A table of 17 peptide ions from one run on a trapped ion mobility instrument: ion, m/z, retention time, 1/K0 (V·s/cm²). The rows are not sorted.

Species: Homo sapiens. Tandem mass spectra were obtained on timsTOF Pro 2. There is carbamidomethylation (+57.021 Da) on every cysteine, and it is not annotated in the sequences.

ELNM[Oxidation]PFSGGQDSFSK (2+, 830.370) RT 57.1 min; 1/K0 = 1.071
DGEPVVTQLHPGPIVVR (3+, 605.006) RT 68.0 min; 1/K0 = 0.895
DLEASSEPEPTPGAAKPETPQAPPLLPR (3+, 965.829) RT 69.7 min; 1/K0 = 1.035
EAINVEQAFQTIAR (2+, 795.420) RT 82.3 min; 1/K0 = 1.056
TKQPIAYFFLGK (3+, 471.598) RT 73.3 min; 1/K0 = 0.816
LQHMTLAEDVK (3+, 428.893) RT 43.4 min; 1/K0 = 0.820
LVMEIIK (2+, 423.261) RT 61.8 min; 1/K0 = 0.811
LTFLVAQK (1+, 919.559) RT 59.8 min; 1/K0 = 1.243
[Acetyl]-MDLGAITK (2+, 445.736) RT 73.7 min; 1/K0 = 0.823
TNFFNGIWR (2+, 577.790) RT 77.6 min; 1/K0 = 0.901
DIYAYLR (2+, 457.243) RT 67.2 min; 1/K0 = 0.844
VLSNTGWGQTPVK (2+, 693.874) RT 54.1 min; 1/K0 = 0.993
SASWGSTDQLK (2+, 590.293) RT 43.7 min; 1/K0 = 0.922
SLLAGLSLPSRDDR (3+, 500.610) RT 68.1 min; 1/K0 = 0.797
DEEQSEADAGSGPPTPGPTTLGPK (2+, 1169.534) RT 56.6 min; 1/K0 = 1.236
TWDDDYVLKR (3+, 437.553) RT 54.6 min; 1/K0 = 0.783
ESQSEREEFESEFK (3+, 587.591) RT 46.8 min; 1/K0 = 0.874